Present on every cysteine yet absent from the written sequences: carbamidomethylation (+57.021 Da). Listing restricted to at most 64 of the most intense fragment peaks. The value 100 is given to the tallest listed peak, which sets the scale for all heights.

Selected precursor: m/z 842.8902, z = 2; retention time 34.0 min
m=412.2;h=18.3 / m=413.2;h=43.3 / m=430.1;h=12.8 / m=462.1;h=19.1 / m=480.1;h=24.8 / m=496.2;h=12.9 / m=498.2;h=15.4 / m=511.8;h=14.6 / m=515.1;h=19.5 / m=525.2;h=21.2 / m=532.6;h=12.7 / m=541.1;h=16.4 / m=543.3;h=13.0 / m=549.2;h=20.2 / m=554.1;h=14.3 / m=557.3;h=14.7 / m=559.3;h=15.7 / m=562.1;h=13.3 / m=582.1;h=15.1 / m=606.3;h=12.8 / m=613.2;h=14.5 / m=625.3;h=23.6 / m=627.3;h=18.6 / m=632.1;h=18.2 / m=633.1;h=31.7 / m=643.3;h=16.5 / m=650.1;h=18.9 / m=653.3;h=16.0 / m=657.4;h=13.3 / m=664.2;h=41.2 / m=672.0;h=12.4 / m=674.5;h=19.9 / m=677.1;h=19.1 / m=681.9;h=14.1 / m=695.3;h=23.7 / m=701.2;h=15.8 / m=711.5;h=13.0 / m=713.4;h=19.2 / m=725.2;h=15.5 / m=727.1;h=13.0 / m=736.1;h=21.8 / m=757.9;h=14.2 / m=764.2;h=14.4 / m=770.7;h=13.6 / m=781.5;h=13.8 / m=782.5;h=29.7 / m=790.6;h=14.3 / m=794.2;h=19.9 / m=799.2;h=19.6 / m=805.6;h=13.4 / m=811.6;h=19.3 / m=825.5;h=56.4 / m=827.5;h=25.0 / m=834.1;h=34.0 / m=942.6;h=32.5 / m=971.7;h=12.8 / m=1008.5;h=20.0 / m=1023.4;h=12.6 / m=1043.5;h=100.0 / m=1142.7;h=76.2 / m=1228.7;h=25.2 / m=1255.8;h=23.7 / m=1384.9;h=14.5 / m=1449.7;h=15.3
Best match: QGDELVTDYDSMIAK
Probability correct: 99%
Share of listed intensity explained: 38% | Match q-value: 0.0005 | Residues the ladder does not order: Q1-D3, S11-K15
Interpreted peaks: 412.2 -> b4-H2O; 413.2 -> b4-NH3; 430.1 -> b4; 525.2 -> b5-H2O; 543.3 -> b5; 549.2 -> y5; 625.3 -> b6-NH3; 664.2 -> y6; 827.5 -> y7; 834.1 -> p-H2O(2+); 942.6 -> y8; 1043.5 -> y9; 1142.7 -> y10; 1255.8 -> y11; 1384.9 -> y12; 1449.7 -> b13-H2O

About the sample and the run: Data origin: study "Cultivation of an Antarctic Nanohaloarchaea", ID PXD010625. Proteins were digested with trypsin. The instrument was Orbitrap Fusion Lumos. Fragment masses are of low resolution, good to about 0.5 m/z.